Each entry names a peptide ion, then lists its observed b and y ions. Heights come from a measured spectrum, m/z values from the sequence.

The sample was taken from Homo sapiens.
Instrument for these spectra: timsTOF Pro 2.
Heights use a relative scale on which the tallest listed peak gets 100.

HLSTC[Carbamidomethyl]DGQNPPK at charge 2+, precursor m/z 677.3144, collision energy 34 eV
MZ=244.17, ab=67.4, assignment=y2
MZ=251.15, ab=94.2, assignment=b2
MZ=338.18, ab=60.4, assignment=b3
MZ=341.22, ab=100.0, assignment=y3
MZ=439.23, ab=45.3, assignment=b4
MZ=455.26, ab=37.2, assignment=y4
MZ=599.26, ab=30.2, assignment=b5
MZ=640.34, ab=38.4, assignment=y6
MZ=714.29, ab=26.7, assignment=b6
MZ=755.37, ab=29.1, assignment=y7
MZ=771.31, ab=29.1, assignment=b7
MZ=899.37, ab=26.7, assignment=b8
MZ=915.40, ab=11.6, assignment=y8
MZ=1013.41, ab=43.0, assignment=b9
MZ=1016.45, ab=32.6, assignment=y9
MZ=1103.48, ab=62.8, assignment=y10
MZ=1110.46, ab=32.6, assignment=b10
MZ=1216.56, ab=59.3, assignment=y11

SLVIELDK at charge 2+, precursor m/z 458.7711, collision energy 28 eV
MZ=262.14, ab=25.3, assignment=y2
MZ=300.19, ab=27.5, assignment=b3
MZ=375.22, ab=51.7, assignment=y3
MZ=504.27, ab=79.1, assignment=y4
MZ=617.35, ab=100.0, assignment=y5
MZ=716.42, ab=56.1, assignment=y6

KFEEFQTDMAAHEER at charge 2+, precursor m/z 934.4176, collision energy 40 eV
MZ=405.21, ab=14.1, assignment=b3
MZ=433.20, ab=100.0, assignment=y3
MZ=534.26, ab=15.4, assignment=b4
MZ=641.30, ab=60.3, assignment=y5
MZ=843.38, ab=38.5, assignment=y7
MZ=1059.45, ab=30.8, assignment=y9